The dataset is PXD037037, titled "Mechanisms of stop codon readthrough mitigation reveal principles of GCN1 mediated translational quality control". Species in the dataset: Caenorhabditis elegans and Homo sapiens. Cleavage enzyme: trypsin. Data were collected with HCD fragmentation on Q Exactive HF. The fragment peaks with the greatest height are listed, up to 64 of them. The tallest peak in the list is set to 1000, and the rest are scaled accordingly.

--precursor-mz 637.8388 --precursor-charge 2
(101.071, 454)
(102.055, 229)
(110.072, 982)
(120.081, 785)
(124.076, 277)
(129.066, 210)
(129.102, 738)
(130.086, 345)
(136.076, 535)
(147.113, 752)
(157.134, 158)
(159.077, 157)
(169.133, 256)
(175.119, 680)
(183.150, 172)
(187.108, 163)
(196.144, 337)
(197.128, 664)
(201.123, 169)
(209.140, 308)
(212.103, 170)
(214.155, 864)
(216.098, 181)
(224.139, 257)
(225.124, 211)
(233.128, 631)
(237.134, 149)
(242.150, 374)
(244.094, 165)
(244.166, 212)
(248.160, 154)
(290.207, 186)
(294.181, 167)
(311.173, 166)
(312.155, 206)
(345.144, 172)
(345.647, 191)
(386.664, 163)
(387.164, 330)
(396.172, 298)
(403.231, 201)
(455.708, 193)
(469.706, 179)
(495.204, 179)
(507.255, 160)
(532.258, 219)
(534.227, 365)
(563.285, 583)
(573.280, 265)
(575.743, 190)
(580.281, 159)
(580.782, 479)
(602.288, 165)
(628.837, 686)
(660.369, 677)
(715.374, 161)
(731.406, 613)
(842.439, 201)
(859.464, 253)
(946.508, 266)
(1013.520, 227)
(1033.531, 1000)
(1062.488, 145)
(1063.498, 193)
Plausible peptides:
1) QLSSQAGTVVER: 99%
Mods: none; Formula: C52H91N17O20; Theoretical neutral mass: 1273.6626 Da; Matched intensity: 33%; Cleavages seen: 6 of 11; Protein's organism: Caenorhabditis elegans; Observed mass: 1273.663 Da; Stretches of unproven order: Q1-L2, G7-V9, V10-E11
Explained peaks: [(101.071, "a(1)"), (102.055, "E immonium"), (175.119, "y(1)"), (214.155, "a(2)"), (224.139, "b(2)-H2O"), (225.124, "b(2)-NH3"), (242.150, "b(2)"), (311.173, "b(3)-H2O"), (312.155, "b(3)-NH3"), (403.231, "y(3)"), (628.837, "parent-H2O++"), (660.369, "y(6)"), (731.406, "y(7)"), (842.439, "y(8)-NH3"), (859.464, "y(8)"), (1033.531, "y(10)")]